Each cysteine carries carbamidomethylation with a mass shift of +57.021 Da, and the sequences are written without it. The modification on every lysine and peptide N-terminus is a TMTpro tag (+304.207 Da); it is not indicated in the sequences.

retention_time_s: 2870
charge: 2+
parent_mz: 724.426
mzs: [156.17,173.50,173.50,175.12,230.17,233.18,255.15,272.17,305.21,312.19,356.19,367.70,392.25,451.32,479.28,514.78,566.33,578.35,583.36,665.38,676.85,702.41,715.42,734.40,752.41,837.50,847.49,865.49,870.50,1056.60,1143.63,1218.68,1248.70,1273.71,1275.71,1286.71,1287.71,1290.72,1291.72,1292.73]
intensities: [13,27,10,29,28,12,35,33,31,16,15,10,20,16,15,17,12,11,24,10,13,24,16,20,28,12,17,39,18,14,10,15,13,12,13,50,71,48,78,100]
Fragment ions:
175.12: y1
272.17: y2
583.36: y5
870.50: y8
1056.60: y10
392.25: b1
479.28: b2
578.35: b3
665.38: b4
752.41: b5
865.49: b6
255.15: y2-NH3
356.19: y3-NH3
566.33: y5-NH3
734.40: b5-H2O
847.49: b6-H2O
837.50: a6
715.42: prec-H2O(2+)
312.19: int(PLT)
305.21: intact tag
Plausible peptides: {"SSVSSLPLTPR": "99%"}
Modified residues: only the fixed ones; Calculated mass: 1446.8367 Da; Explained intensity: 42%; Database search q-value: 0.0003; Protein match: SRC kinase signaling inhibitor 1 (Srcin1, A0ABK0LBK2); Residues: 1162-1172; Protein's organism: Rattus norvegicus

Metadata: Source organism: Rattus norvegicus. Conditions of this sample: material: whole brain. The protein sample was treated with trypsin for digestion. The mass spectrometer used was Orbitrap Fusion, with HCD as the fragmentation method.